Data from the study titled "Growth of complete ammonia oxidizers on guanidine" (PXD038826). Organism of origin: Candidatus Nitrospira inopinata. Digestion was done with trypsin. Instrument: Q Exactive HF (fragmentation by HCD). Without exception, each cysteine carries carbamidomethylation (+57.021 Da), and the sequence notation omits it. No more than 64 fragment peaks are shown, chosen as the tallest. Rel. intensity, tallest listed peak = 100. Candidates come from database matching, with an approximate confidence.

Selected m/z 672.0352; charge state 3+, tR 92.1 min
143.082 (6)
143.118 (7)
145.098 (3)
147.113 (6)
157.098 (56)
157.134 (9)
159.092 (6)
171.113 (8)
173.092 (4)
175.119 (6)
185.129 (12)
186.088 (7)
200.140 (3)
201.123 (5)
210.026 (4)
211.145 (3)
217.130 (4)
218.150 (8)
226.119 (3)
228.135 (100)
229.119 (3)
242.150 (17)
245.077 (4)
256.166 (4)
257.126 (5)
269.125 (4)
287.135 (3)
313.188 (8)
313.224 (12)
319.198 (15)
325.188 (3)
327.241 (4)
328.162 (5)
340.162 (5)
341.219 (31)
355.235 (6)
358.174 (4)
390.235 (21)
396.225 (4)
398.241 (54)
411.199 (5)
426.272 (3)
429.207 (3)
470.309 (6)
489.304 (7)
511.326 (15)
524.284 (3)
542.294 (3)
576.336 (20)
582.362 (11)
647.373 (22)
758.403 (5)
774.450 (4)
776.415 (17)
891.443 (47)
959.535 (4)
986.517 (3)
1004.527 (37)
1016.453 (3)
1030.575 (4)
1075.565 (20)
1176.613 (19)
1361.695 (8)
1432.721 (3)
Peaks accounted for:
  147.113 y1 +K
  218.150 y2 +A
  319.198 y3 +T
  390.235 y4 +A
  489.304 y5 +V
  576.336 y6 +S
  647.373 y7 +A
  776.415 y8 +E
  891.443 y9 +D
  1004.527 y10 +L
  1075.565 y11 +A
  1176.613 y12 +T
  1361.695 y14 +GQ
  1432.721 y15 +A
  157.098 b1 +[Carbamyl]-L
  228.135 b2 +A
  341.219 b3 +L
  398.241 b4 +G
  511.326 b5 +I
  582.362 b6 +A
  201.123 y2-NH3
  758.403 y8-H2O
  986.517 y10-H2O
  200.140 a2
  313.224 a3
  143.082 int. AA
  143.118 int. LG-CO
  145.098 int. TA-CO
  157.134 int. AL-CO
  171.113 int. LG
  173.092 int. TA
  185.129 int. AL
  186.088 int. GQ
  229.119 int. LD
  242.150 int. ALG
  245.077 int. DE
  256.166 int. IAA
  257.126 int. AGQ
  269.125 int. GQT-H2O
  287.135 int. GQT
  313.188 int. GIAA
  328.162 int. AAGQ
  355.235 int. ALGI
  358.174 int. AGQT
Potential peptides:
#1 [Carbamyl]-LALGIAAGQTALDEASVATAK (90%)
Elemental formula: C86H148N24O31
Monoisotopic mass: 2013.0742 Da
Mass error: +4.7 ppm
Backbone bonds with an ion: 19 of 20
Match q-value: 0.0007
Protein match: DUF2589 domain-containing protein (NITINOP_2017, A0A0S4KUK3)
Residues: 20-40